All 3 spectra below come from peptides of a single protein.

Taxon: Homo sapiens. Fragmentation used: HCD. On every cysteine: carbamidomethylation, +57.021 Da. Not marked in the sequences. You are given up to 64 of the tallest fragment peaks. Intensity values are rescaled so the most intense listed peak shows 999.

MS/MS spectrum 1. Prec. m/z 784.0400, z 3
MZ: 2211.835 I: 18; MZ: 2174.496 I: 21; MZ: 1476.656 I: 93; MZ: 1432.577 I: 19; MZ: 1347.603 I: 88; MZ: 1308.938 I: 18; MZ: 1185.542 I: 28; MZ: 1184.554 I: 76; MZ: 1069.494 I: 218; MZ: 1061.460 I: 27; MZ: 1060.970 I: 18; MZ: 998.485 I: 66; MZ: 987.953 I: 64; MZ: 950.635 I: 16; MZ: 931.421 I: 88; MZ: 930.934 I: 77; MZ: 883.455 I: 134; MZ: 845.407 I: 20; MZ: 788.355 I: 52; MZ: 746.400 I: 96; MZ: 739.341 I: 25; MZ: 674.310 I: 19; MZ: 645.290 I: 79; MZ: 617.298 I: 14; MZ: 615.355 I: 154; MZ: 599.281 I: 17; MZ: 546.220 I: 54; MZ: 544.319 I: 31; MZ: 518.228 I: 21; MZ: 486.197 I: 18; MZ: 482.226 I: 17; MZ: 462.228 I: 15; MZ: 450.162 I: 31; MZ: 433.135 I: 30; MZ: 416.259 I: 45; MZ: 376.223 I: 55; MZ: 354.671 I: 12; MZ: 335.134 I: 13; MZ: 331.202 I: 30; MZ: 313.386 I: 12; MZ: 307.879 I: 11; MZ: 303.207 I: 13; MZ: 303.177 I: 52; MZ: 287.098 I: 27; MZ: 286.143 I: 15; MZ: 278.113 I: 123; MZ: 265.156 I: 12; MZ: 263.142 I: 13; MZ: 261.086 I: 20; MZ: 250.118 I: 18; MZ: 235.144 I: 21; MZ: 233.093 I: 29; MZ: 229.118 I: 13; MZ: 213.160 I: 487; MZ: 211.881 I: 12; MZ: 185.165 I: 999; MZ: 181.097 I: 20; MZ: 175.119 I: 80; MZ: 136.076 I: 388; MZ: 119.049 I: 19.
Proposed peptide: LVYNGDLVEYDADHMAQLQR
Estimated confidence: high, 99%
Other possibilities: none close
Peak identities:
  175.119 y1 +R
  303.177 y2 +Q
  416.259 y3 +L
  544.319 y4 +Q
  615.355 y5 +A
  746.400 y6 +M
  883.455 y7 +H
  998.485 y8 +D
  1184.554 y10 +DA
  1347.603 y11 +Y
  674.310 y11^2
  1476.656 y12 +E
  788.355 y13^2 +V
  930.934 y16^2 +GDL
  987.953 y17^2 +N
  1069.494 y18^2 +Y
  213.160 b2 +LV
  376.223 b3 +Y
  1060.970 y18-NH3^2
  645.290 b6-NH3
  185.165 a2
  229.118 internal DL
  235.144 internal VY-CO
  250.118 internal YN-CO
  263.142 internal VY
  278.113 internal YN
  287.098 internal NGD
  335.134 internal YNG
  450.162 internal YNGD
  136.076 Imm-Y

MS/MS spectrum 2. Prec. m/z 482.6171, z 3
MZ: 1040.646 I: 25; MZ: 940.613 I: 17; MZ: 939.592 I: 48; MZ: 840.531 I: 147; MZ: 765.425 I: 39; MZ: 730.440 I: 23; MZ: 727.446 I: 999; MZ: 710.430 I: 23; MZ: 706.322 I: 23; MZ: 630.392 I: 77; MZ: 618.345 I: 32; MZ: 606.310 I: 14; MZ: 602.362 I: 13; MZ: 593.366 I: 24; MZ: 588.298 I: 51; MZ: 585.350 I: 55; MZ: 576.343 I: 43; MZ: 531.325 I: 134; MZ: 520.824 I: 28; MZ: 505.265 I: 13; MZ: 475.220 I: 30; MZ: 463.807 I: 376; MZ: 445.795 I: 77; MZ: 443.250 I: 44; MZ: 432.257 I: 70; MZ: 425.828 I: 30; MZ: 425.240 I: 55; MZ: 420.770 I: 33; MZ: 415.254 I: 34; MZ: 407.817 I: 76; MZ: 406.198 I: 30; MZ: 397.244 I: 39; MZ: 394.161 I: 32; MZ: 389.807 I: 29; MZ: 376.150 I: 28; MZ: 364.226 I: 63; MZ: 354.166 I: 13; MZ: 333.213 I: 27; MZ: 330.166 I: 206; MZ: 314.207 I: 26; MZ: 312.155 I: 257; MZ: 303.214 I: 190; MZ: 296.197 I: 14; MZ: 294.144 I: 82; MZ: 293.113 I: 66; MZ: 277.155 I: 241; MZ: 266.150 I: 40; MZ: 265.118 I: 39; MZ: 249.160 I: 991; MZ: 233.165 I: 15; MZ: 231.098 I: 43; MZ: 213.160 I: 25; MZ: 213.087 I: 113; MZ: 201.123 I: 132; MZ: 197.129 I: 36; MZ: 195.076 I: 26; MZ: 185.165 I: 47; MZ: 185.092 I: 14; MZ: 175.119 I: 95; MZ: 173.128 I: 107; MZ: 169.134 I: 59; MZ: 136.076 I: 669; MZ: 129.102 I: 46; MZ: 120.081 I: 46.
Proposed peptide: LYETVLPVVEKR
Estimated confidence: high, 99%
Other possibilities: none close
Peak identities:
  175.119 y1 +R
  303.214 y2 +K
  432.257 y3 +E
  531.325 y4 +V
  630.392 y5 +V
  727.446 y6 +P
  364.226 y6^2
  840.531 y7 +L
  420.770 y7^2
  939.592 y8 +V
  1040.646 y9 +T
  520.824 y9^2
  585.350 y10^2 +E
  277.155 b2 +LY
  406.198 b3 +E
  606.310 b5 +TV
  576.343 y10-H2O^2
  588.298 b5-H2O
  249.160 a2
  169.134 internal PV-CO
  173.128 internal TV-CO
  185.165 internal VL-CO
  197.129 internal PV
  201.123 internal TV
  213.087 internal ET-H2O
  213.160 internal VL
  231.098 internal ET
  265.118 internal YE-CO
  293.113 internal YE
  296.197 internal PVV
  312.155 internal ETV-H2O
  314.207 internal TVL
  330.166 internal ETV
  376.150 internal YET-H2O
  394.161 internal YET
  425.240 internal PVVE
  443.250 internal ETVL
  136.076 Imm-Y

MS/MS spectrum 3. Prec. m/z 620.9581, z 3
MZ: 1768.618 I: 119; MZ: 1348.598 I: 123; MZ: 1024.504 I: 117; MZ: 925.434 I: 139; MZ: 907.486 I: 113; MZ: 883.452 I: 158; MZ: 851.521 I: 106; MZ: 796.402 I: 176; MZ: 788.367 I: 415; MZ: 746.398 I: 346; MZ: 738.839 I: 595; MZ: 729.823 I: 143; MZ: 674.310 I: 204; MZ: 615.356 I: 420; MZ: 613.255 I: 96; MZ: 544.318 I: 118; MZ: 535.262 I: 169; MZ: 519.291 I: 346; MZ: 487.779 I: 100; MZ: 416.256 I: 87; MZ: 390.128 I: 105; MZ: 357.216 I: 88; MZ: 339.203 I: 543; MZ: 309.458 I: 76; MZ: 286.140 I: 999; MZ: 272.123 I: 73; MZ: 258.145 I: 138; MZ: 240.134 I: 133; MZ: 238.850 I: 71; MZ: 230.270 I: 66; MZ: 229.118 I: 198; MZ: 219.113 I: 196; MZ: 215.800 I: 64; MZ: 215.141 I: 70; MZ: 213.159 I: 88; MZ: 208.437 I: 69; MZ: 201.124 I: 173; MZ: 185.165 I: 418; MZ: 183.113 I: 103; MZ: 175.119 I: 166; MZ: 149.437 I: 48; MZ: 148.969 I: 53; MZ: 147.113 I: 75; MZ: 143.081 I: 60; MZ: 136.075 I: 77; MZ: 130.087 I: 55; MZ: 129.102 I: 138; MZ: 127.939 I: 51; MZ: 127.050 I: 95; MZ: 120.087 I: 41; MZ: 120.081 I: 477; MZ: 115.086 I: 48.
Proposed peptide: GDLVEYDADHMAQLQR
Estimated confidence: high, 99%
Other possibilities: none close
Peak identities:
  175.119 y1 +R
  416.256 y3 +LQ
  544.318 y4 +Q
  615.356 y5 +A
  746.398 y6 +M
  883.452 y7 +H
  535.262 y9^2 +AD
  674.310 y11^2 +YD
  738.839 y12^2 +E
  788.367 y13^2 +V
  286.140 b3 +GDL
  729.823 y12-H2O^2
  258.145 a3
  185.165 internal LV-CO
  201.124 internal DL-CO
  213.159 internal LV
  229.118 internal DL
  136.075 Imm-Y

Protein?
Exocyst complex component 8 (EXOC8, Q8IYI6).

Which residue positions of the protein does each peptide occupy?
LVYNGDLVEYDADHMAQLQR (183-202), GDLVEYDADHMAQLQR (187-202), LYETVLPVVEKR (681-692).

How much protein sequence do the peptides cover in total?
Residues covered: 32; residues in the protein: 725; coverage: 4%.